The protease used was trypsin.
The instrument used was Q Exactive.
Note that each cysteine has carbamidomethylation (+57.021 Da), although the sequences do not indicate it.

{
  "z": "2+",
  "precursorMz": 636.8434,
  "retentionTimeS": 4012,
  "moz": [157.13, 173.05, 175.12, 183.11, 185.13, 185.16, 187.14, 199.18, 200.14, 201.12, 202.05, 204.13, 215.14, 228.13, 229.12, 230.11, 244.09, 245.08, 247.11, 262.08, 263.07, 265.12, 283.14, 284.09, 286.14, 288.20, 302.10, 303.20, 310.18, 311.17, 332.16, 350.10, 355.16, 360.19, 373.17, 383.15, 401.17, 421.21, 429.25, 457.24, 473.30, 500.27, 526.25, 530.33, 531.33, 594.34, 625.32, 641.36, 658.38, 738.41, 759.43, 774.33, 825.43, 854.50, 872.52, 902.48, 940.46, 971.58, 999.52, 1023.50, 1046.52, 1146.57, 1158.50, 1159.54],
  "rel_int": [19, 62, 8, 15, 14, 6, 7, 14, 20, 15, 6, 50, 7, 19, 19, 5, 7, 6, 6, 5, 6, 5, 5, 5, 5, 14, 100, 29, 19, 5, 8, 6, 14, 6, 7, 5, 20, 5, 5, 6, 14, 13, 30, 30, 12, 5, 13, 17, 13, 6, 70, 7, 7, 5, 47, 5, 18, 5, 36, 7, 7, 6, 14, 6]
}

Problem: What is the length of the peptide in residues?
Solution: Residues: 13.

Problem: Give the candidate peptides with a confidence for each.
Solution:
1) GDEVLTQGGIVGK | 99%

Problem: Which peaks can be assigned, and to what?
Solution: y2 204.13 | y3 303.20 | y5 473.30 | y6 530.33 | y7 658.38 | y8 759.43 | y9 872.52 | y10 971.58 | b2 173.05 | b3 302.10 | b4 401.17 | y7-17 641.36 | y9-18 854.50 | b3-18 284.09 | b4-18 383.15 | a4 373.17 | LT-28 internal 187.14 | EV-28 internal 201.12 | LT internal 215.14 | GGI internal 228.13 | EV internal 229.12 | TQ internal 230.11 | DE internal 245.08

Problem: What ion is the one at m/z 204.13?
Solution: Assignment for m/z 204.13: y2, i.e. the last 2 residues (GK), charge 1+.

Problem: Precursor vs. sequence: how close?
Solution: Calculated m/z: 636.8433; error: +0.1 ppm.